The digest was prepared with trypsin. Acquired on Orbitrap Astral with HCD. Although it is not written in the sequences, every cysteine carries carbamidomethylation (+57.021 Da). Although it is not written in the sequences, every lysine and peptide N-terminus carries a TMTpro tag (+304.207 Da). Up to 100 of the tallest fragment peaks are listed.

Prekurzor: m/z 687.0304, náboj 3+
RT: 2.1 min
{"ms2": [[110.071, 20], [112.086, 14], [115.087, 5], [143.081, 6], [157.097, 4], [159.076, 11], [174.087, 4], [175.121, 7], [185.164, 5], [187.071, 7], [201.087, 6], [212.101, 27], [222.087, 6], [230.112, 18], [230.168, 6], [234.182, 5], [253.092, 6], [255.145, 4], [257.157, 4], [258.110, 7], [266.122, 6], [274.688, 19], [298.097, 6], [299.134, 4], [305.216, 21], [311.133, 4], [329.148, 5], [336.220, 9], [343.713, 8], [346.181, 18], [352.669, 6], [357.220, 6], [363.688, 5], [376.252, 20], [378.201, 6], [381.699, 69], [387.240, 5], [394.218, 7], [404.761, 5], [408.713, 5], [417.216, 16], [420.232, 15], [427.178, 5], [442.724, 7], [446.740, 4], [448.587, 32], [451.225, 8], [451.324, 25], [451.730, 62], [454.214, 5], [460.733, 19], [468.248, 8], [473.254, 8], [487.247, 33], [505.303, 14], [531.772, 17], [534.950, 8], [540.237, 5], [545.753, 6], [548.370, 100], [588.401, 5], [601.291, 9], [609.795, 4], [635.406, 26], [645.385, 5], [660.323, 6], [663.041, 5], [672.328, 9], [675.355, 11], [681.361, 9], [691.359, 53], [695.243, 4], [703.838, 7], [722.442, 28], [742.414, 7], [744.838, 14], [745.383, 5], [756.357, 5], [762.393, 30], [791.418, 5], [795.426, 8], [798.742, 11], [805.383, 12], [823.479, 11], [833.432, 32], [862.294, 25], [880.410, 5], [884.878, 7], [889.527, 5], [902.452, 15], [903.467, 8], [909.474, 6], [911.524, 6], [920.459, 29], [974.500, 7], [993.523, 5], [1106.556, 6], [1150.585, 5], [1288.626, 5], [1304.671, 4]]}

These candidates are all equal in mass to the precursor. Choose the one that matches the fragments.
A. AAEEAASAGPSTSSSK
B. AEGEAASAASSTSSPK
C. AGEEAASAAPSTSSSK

Candidate B: AEGEAASAASSTSSPK.

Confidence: 0.99
Peak labels: 212.101 [int. AAS-H2O], 230.112 [int. AAS], 258.110 [int. GEA], 274.688 [y2²⁺], 305.216 [whole tag], 329.148 [int. GEAA], 376.252 [b1], 451.324 [y1], 505.303 [b2], 548.370 [y2], 635.406 [y3], 681.361 [p-NH3³⁺], 691.359 [b4], 722.442 [y4], 762.393 [b5], 823.479 [y5], 833.432 [b6], 902.452 [b7-H2O], 920.459 [b7]